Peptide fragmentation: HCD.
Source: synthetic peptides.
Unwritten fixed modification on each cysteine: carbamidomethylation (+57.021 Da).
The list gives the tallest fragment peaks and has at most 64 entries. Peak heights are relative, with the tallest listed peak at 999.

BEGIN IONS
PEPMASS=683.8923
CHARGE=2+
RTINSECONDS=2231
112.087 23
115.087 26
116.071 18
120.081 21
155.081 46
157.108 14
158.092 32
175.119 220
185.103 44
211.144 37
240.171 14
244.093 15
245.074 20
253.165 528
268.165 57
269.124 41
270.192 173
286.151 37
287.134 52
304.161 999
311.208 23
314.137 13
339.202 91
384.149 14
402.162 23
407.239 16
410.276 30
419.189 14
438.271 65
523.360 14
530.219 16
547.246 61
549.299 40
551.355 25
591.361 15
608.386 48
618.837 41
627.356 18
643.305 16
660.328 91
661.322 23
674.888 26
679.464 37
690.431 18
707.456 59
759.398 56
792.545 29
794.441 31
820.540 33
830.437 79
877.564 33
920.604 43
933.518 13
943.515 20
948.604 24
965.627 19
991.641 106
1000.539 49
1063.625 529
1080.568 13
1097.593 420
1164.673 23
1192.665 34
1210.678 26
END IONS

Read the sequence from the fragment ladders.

The precursor m/z of 683.8923 at charge 2+ translates to a neutral mass of 1365.770 Da.

y series read C-terminus first; origin at water plus a proton (19.018):
y1 175.119: +156.101 = R
y2 304.161: +129.042 = E
y3 419.189: +115.028 = D
y(n) 547.246: +128.057 = a mass that would fit Q, or A + G
y(n) 660.328: +113.082 = L/I
y(n) 759.398: +99.070 = V
y(n) 830.437: +71.039 = A
y(n) 943.515: +113.078 = L/I
y(n) 1000.539: +57.024 = G
y(n) 1097.593: +97.054 = P
From: last y ion; to: whole peptide (MH+); difference: 269.18 = a mass that would fit L/I + R

b series from the N-terminal end, starting value H+ (1.007):
b2 270.192: +269.185 = a mass that would fit L/I + R
b(n) 608.386: +338.194 = residues not identified by this step
b(n) 707.456: +99.070 = V
b(n) 820.540: +113.084 = L/I
b(n) 877.564: +57.024 = G
b(n) 948.604: +71.040 = A
b(n) 1063.625: +115.021 = D
b(n) 1192.665: +129.040 = E
Last b -> MH+ - H2O (whole peptide): 156.10 = R

Together the steps give [269.185 Da]PGLAVLGADER, with each open stretch written as its mass. L stands for leucine or isoleucine, which have the same mass.

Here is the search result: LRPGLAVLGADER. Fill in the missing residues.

- LR: calculated 269.185, observed 269.185
Its calculated mass is 1365.773 Da, and the precursor gives 1365.770.

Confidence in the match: 99%
Peaks accounted for:
304.16  y2
1063.63  b11
253.17  b2-NH3
1097.59  y11
175.12  y1
270.19  b2
660.33  y6
339.20  internal PGLA
830.44  y8
438.27  internal PGLAV
547.25  y5
707.46  b7
268.17  internal PGL
759.40  y7
287.13  y2-NH3
1000.54  y10
608.39  b6
155.08  internal PG
920.60  a10
618.84  y12-NH3++
549.30  y11++
286.15  y2-H2O
679.46  a7
1192.67  b12
820.54  b8
877.56  b9
158.09  y1-NH3
792.55  a8
674.89  precursor-H2O++
551.36  internal PGLAVL
948.60  b10
1164.67  a12
112.09  imm R-NH3
402.16  y3-NH3
943.52  y9
245.07  internal DE
690.43  b7-NH3
627.36  y12++
643.31  y6-NH3
407.24  b4-NH3
530.22  y5-NH3
591.36  b6-NH3
244.09  internal GAD
157.11  y1-H2O
419.19  y3
1080.57  y11-NH3